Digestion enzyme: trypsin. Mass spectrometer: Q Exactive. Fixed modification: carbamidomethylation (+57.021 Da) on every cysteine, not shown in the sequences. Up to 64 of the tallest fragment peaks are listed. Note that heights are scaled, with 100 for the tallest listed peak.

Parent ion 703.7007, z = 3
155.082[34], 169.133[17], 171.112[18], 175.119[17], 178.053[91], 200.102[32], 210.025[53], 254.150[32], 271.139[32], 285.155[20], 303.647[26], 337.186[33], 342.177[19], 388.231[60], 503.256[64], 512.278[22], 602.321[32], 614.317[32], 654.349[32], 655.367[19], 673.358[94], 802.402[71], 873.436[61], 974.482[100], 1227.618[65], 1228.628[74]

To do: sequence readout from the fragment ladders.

From precursor m/z 703.7007 and charge 3+, the neutral mass comes to 2108.080 Da.

For the y series, read from the C-terminus and start from water plus a proton (19.018):
y1 175.119: +156.101 = R
y ion 388.231: +213.112 = a gap that may be G + R, or N + V (this step gives no order)
y ion 503.256: +115.025 = D
y ion 602.321: +99.065 = V
y ion 673.358: +71.037 = A
y ion 802.402: +129.044 = E
y ion 873.436: +71.034 = A
y ion 974.482: +101.046 = T
y ion 1227.618: +253.136 = a gap that may be P + R (this step gives no order)
Going from the last y ion to the whole peptide (MH+): 881.47 = an unassigned stretch

From the N-terminus, the b series, with one proton (1.007) as its origin:
b2 200.102: +199.095 = a gap that may be A + Q (this step gives no order)
b3 271.139: +71.037 = A
b4 342.177: +71.038 = A
b6 512.278: +170.101 = a gap that may be A + V, or G + L/I (this step gives no order)
b8 654.349: +142.071 = possibly A + A

Across the two ladders, b 654.349 to the complement of y 1227.618: 228.13 = a gap that may be D + L/I, or E + V (this step gives no order)

Partial sequence: <199.095>AA<170.101><142.071><228.13><253.136>TAEAVD<213.112>R.

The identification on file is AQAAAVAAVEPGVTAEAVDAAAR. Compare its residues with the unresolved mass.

The gap of 199.095 is AQ, calculated 199.096.
The gap of 170.101 is AV, calculated 170.106.
The gap of 142.071 is AA, calculated 142.074.
The gap of 228.13 is VE, calculated 228.111.
The gap of 253.136 is PGV, calculated 253.143.
The gap of 213.112 is AAA, calculated 213.111.
Peptide mass: 2108.086 Da (calculated).

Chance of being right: 99%
Annotation:
155.082 → internal PG
171.112 → internal AV
175.119 → y1
200.102 → b2
254.150 → internal PGV
271.139 → b3
337.186 → y7(2+)
342.177 → b4
388.231 → y4
503.256 → y5
512.278 → b6
602.321 → y6
614.317 → y13(2+)
654.349 → b8
673.358 → y7
802.402 → y8
873.436 → y9
974.482 → y10
1227.618 → y13
1228.628 → y13 13C